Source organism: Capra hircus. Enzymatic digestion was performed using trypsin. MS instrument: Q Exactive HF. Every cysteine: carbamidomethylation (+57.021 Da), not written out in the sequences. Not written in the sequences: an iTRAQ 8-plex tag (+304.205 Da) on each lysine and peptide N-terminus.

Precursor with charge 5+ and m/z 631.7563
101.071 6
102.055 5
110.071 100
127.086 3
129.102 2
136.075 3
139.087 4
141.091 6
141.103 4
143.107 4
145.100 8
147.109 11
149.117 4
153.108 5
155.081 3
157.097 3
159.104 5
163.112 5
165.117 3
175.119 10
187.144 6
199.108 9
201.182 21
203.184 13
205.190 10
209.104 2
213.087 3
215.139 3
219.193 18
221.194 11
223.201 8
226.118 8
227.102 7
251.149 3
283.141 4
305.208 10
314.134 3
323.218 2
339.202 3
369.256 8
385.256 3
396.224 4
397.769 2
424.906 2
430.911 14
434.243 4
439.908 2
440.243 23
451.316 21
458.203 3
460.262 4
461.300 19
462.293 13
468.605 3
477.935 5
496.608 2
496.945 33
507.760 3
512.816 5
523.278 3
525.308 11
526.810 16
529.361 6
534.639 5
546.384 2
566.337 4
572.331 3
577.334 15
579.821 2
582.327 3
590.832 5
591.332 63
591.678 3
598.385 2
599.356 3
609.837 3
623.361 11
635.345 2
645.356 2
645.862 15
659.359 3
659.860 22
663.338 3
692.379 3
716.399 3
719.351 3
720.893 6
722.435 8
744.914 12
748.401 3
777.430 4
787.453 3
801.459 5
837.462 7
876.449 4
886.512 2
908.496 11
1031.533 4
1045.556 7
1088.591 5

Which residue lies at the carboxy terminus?
K, that is, lysine.

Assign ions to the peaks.
y1: 451.316
y2: 566.337
y3: 623.361
y4: 722.435
y5: 837.462
y6: 908.496
y7: 1045.556
y7++: 523.278
y8++: 579.821
y10++: 692.379
y11++: 720.893
y12++: 777.430
b1++: 369.256
b2++: 397.769
b3++: 462.293
b4++: 526.810
b5++: 591.332
b6++: 659.860
b6+++: 440.243
b7++: 716.399
b7+++: 477.935
b8++: 744.914
b8+++: 496.945
b9++: 801.459
b9+++: 534.639
b10+++: 572.331
b11++: 886.512
y9-NH3++: 635.345
b5-H2O++: 582.327
internal GP-CO: 127.086
internal VG-CO: 129.102
internal GP: 155.081
internal VG: 157.097
internal HA: 209.104
internal PQ: 226.118
internal HL: 251.149
internal GPQ: 283.141
internal PQL: 339.202
internal LGPQ: 396.224
imm Q: 101.071
imm E: 102.055
imm H: 110.071

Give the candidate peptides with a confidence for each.
#1 KGEEEHLGILGPQLHADVGDK (prob. 99%)

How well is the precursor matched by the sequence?
Using the theoretical m/z of 631.7583, one obtains an error of -3.1 ppm.

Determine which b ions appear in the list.
b1, b2, b3, b4, b5, b6, b7, b8, b9, b10 and b11.

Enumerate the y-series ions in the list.
y1, y2, y3, y4, y5, y6, y7, y8, y10, y11 and y12.